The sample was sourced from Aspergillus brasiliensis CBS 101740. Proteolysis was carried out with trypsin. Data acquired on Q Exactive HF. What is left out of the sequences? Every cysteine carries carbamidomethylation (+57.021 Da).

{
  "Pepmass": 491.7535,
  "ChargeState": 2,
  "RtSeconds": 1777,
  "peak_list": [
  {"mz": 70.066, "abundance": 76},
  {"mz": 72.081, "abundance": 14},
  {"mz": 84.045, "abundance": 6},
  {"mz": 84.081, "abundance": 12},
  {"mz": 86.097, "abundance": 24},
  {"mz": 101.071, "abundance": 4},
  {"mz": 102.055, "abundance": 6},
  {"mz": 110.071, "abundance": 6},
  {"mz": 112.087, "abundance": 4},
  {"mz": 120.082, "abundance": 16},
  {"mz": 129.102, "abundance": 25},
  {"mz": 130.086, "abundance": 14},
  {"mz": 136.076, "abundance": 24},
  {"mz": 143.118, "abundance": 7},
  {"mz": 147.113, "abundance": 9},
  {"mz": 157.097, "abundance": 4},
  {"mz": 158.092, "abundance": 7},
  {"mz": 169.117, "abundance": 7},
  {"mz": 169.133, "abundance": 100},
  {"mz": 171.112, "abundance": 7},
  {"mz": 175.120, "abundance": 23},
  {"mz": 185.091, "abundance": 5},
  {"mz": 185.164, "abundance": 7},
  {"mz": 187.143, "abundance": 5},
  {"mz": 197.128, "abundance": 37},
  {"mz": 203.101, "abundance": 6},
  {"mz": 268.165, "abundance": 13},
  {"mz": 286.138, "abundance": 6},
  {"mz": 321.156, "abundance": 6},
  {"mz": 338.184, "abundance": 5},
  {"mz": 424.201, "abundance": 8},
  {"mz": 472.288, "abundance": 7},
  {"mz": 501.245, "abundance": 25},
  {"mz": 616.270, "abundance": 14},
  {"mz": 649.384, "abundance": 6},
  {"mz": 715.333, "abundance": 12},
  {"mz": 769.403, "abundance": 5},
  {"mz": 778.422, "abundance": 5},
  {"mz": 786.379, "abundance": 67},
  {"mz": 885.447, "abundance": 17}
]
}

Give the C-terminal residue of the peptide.
R = arginine.

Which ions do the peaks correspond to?
175.12 = y1, 338.18 = y2, 501.25 = y3, 616.27 = y4, 715.33 = y5, 786.38 = y6, 885.45 = y7, 197.13 = b2, 268.17 = b3, 158.09 = y1-NH3, 321.16 = y2-NH3, 169.13 = a2, 143.12 = internal VA-CO, 171.11 = internal VA, 286.14 = internal AVD, 70.07 = immonium P, 72.08 = immonium V, 112.09 = immonium R-NH3, 136.08 = immonium Y

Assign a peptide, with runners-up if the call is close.
PVAVDYYR (0.99)

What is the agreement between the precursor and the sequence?
m/z (calc) = 491.7533; error = +0.5 ppm.